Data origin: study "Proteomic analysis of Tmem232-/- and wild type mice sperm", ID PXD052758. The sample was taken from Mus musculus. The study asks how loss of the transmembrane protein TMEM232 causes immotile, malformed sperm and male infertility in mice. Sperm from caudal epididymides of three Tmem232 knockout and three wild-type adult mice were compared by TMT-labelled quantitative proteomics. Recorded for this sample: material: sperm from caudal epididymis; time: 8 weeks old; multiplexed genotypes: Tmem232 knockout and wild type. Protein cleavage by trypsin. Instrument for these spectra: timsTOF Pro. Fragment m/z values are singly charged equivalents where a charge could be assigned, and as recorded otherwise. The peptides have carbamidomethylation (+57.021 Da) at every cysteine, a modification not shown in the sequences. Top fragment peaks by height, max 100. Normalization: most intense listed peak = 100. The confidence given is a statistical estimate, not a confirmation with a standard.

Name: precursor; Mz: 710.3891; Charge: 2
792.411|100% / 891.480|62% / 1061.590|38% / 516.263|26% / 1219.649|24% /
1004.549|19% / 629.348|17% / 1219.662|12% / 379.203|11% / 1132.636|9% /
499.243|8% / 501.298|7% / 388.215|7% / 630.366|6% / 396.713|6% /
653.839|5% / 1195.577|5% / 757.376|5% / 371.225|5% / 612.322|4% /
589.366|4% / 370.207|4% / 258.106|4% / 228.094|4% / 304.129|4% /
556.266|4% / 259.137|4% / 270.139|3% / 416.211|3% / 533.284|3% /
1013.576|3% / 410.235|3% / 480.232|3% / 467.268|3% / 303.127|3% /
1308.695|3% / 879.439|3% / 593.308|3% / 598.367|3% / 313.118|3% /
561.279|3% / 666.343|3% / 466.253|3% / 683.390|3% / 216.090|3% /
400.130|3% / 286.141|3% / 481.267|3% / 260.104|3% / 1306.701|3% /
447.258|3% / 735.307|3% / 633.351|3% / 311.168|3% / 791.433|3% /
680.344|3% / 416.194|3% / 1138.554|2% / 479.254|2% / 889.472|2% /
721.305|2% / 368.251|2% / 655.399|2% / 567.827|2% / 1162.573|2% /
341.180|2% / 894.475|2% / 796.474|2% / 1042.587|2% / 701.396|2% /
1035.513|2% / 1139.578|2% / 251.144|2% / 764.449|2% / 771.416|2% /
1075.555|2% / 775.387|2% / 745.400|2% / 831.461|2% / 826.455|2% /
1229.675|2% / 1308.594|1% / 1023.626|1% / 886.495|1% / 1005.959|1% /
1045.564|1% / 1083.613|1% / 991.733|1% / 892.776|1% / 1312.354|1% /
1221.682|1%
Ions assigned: 379.203 (y3) | 516.263 (y4) | 629.348 (y5) | 792.411 (y6) | 396.713 (y6²⁺) | 891.480 (y7) | 1004.549 (y8) | 1061.590 (y9) | 1132.636 (y10) | 1219.662 (y11) | 1306.701 (y12) | 653.839 (y12²⁺) | 416.211 (b5) | 791.433 (b8) | 499.243 (y4-NH3) | 612.322 (y5-NH3) | 775.387 (y6-NH3) | 341.180 (b4-H2O) | 886.495 (b9-H2O) | 388.215 (a5) | 701.396 (p-H2O²⁺) | 303.127 (SSAG internal) | 561.279 (YLHF internal)
Best hit: LSSAGLVYLHFGR (0.99)
Modifications: none | Explained intensity: 62% | Bonds covered: 10 of 12 | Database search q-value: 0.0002 | Protein's organism: Mus musculus | Stretches of unproven order: F11-R13